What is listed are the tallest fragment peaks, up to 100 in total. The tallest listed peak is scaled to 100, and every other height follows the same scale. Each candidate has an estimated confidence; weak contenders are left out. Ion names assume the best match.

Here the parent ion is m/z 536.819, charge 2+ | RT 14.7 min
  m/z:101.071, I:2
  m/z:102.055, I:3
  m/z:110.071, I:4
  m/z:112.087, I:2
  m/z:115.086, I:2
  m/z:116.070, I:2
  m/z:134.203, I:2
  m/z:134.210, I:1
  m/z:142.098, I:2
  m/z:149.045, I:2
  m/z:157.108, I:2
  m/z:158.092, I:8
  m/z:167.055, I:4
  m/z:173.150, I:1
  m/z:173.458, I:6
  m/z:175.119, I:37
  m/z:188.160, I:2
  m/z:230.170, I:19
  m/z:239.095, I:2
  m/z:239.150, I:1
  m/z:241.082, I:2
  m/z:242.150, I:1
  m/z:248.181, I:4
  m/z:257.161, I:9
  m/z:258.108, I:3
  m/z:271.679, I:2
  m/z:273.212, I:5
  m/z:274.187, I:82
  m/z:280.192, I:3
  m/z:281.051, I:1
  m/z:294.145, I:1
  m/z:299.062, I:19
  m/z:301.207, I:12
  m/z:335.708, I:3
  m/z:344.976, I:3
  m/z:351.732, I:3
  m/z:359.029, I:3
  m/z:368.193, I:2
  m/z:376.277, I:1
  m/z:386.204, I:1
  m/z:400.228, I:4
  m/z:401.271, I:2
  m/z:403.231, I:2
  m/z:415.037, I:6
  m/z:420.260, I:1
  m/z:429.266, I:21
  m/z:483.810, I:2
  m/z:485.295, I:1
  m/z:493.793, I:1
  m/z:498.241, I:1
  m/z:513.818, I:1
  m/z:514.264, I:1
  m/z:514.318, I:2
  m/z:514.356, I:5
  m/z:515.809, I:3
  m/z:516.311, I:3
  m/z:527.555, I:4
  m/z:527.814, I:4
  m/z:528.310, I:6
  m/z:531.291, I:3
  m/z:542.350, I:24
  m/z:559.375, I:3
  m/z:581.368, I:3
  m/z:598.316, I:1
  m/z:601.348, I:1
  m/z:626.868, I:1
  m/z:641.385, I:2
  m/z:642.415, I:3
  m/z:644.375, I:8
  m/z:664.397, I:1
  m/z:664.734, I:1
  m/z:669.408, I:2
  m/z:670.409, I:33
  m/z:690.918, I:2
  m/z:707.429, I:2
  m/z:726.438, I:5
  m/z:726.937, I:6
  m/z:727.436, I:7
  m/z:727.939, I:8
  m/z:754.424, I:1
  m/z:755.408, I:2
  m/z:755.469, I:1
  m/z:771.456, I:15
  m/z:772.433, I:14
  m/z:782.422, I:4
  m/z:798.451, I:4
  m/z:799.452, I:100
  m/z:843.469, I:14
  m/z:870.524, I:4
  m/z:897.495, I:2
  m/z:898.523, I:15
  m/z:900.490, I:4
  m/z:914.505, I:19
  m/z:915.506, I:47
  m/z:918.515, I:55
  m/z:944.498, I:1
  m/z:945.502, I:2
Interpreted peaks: 175.119 -> y1 +R, 274.187 -> y2 +V, 403.231 -> y3 +E, 531.291 -> y4 +Q, 644.375 -> y5 +L, 772.433 -> y6 +Q, 301.207 -> b1 +[TMT6plex]-A, 429.266 -> b2 +Q, 542.350 -> b3 +L, 670.409 -> b4 +Q, 799.452 -> b5 +E, 898.523 -> b6 +V, 157.108 -> y1-H2O, 158.092 -> y1-NH3, 257.161 -> y2-NH3, 386.204 -> y3-NH3, 514.264 -> y4-NH3, 754.424 -> y6-H2O, 755.408 -> y6-NH3, 782.422 -> b5-NH3, 273.212 -> a1, 401.271 -> a2, 514.356 -> a3, 642.415 -> a4, 771.456 -> a5, 870.524 -> a6, 527.814 -> prec-H2O 2+, 528.310 -> prec-NH3 2+, 242.150 -> int QL, 258.108 -> int QE, 101.071 -> Q immonium, 102.055 -> E immonium, 112.087 -> R-NH3 immonium, 230.170 -> cleaved tag
Peptide matches: {"[TMT6plex]-AQLQEVR": "very strong, 99%"}
Modified residues: a TMT 6/10/11-plex tag on the N-terminus
Elemental formula: C43[13C]4H82N13[15N]O14
Share of listed intensity explained: 60%
Backbone bonds with an ion: 6 of 6
From protein: Isoform 2 of Optic atrophy 3 protein (OPA3, Q9H6K4-2)
Protein positions: 154-160
Species: Homo sapiens
Neutral mass: 1071.623 Da

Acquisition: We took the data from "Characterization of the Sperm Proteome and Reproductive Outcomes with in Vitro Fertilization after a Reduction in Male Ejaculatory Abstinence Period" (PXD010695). Derived from Homo sapiens. Sample conditions: material: sperm from semen; clinical group: normal. Proteins were subjected to digestion with trypsin. These are HCD spectra acquired on Orbitrap Fusion.